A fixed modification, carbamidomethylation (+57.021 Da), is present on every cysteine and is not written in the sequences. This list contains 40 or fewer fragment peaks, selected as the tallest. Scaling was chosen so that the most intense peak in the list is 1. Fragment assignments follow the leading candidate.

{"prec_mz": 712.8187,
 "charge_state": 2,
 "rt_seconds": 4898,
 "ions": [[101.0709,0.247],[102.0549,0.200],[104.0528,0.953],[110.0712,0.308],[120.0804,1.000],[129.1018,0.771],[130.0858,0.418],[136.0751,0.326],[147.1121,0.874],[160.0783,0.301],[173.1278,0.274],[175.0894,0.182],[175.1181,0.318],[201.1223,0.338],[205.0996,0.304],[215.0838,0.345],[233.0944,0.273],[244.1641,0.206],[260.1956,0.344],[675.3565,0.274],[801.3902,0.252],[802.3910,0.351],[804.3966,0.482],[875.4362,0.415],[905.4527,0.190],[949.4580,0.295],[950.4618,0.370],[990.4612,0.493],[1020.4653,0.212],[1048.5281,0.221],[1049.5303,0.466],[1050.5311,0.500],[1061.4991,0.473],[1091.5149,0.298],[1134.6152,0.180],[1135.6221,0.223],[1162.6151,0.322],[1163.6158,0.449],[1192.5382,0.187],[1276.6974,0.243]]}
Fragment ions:
  175.12 y1
  675.36 y5
  804.40 y6
  875.44 y7
  990.46 y8
  1061.50 y9
  1192.54 y10
  233.09 b2
  215.08 b2-18
  205.10 a2
  102.05 imm E
  104.05 imm M
Peptide call: MTMADAELNCIR (prob. 99%)
Modifications: only the fixed ones | Chemical formula: C56H97N17O20S3 | Theoretical neutral mass: 1423.6258 Da | Share of listed intensity explained: 32% | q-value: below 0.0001 | Organism: Sparus aurata | Measured neutral mass: 1423.623 Da

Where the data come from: This sample is of Sparus aurata origin. Skin mucus diluted, solubilised with DTT/EDTA buffer, cleaned up with a 2D clean-up kit, SP3 preparation, trypsin/LysC digestion; nanoLC C18 (50 cm) on Q Exactive, positive DDA top-10 HCD. Sample conditions: material: skin mucus; treatment: hypoxia. Proteins were cut into peptides with trypsin. Note that the instrument was Q Exactive.